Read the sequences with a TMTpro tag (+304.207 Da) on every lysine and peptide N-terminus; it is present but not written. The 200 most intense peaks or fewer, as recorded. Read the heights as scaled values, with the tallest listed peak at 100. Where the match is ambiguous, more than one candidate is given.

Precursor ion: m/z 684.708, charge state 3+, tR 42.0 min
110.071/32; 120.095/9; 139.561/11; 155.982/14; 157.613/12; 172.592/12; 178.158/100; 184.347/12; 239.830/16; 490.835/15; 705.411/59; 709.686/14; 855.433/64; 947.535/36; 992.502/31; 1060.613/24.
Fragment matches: y6 at 855.43 | b4 at 705.41 | b6 at 947.54 | immonium H at 110.07 | y7 at 992.50 | b7 at 1060.61
Leading candidate: TIADLELHYQEFIR
Reliability: 0.90
Matched intensity: 53%
Cleavages seen: 4 of 13
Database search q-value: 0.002
Protein: Desmoplakin (DSP, P15924)
Residues: 579-592
Species: Homo sapiens
Order not fixed by the main ion series: T1-D4, L5-E6, Y9-R14

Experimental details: The sample is from Homo sapiens. Recorded for this sample: strain: HAP1; material: cells; genotype: MTHFD1 K56R; extract: BFP pulldown. The sample was digested using trypsin. Data were collected with HCD fragmentation on Orbitrap Fusion Lumos.